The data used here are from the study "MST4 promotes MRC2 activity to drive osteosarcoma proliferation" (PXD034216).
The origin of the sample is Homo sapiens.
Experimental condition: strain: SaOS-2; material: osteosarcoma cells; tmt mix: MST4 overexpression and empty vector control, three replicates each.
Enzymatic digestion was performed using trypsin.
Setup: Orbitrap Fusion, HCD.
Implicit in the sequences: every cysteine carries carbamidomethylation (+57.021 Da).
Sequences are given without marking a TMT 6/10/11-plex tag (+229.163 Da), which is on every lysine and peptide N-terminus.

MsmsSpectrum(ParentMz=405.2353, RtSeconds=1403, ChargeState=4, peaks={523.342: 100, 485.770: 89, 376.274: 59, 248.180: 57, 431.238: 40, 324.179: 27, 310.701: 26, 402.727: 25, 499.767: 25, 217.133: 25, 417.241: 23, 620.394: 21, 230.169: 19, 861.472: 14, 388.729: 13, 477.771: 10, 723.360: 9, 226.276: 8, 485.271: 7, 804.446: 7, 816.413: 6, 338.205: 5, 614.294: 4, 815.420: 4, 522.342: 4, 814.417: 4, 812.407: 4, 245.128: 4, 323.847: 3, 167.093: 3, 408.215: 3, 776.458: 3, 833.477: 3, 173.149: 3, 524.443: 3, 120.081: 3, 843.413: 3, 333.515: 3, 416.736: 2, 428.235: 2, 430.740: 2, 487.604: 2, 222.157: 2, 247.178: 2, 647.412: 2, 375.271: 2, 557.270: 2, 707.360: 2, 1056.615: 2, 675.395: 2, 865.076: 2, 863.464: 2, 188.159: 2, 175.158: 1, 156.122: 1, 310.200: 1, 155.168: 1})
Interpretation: RPHHWPAMK, probability 85%; anything else, probability 15%
Modifications: only the fixed ones
Molecular formula: C69[13C]8H118N20[15N]2O14S
Cleavages seen: 4 of 8
From protein: Plexin domain-containing protein 1 (PLXDC1, Q8IUK5)
Location: 463-471
Protein's organism: Homo sapiens
Residues the ladder does not order: R1-H3, P6-M8
Marked peaks: 376.27 is y1+; 675.40 is y4+; 338.21 is y4++; 861.47 is y5+; 431.24 is y5++; 499.77 is y6++; 333.52 is y6+++